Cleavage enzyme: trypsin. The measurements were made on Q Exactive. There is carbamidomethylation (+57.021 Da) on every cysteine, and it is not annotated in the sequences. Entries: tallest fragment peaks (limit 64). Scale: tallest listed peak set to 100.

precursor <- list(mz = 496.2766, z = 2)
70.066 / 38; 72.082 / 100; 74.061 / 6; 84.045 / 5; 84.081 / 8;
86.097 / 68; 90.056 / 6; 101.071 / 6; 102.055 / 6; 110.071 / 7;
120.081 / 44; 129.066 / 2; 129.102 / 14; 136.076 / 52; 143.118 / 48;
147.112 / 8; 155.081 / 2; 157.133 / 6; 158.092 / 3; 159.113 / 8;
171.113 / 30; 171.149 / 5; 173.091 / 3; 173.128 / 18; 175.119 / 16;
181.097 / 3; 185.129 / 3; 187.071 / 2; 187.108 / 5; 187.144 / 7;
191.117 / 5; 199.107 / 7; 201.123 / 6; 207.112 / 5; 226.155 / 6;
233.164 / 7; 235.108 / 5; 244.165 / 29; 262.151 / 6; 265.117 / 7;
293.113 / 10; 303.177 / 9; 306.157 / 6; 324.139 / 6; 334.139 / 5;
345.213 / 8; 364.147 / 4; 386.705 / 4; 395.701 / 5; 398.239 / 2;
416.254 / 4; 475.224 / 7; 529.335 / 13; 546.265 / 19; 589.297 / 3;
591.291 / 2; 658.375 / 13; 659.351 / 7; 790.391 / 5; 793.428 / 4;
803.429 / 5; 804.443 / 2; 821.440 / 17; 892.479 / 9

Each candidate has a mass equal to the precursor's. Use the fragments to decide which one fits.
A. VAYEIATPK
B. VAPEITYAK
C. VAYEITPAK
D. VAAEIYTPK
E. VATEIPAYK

A - VAYEIATPK.

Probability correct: 0.99
Annotation:
imm P	70.066
imm V	72.082
imm T	74.061
imm E-H2O	84.045
imm K-NH3	84.081
imm L/I	86.097
imm E	102.055
y1-H2O	129.102
imm Y	136.076
a2	143.118
y1	147.112
int AT-H2O	155.081
int IA-CO	157.133
b2	171.113
int AT	173.091
int TP-H2O	181.097
int IA	185.129
int TP	199.107
int AY-CO	207.112
y2-H2O	226.155
int AY	235.108
y2	244.165
int YE-CO	265.117
int YE	293.113
y3	345.213
int AYE	364.147
y4-H2O	398.239
y4	416.254
y5	529.335
y6	658.375
y7-H2O	803.429
y7	821.440
y8	892.479
Another precursor seems to contribute: ADFLAGDAGR (2+, m/z 496.74): y1 175.119, b2 187.071, y3 303.177, b3 334.139, y5 475.224, y6 546.265, y7 659.351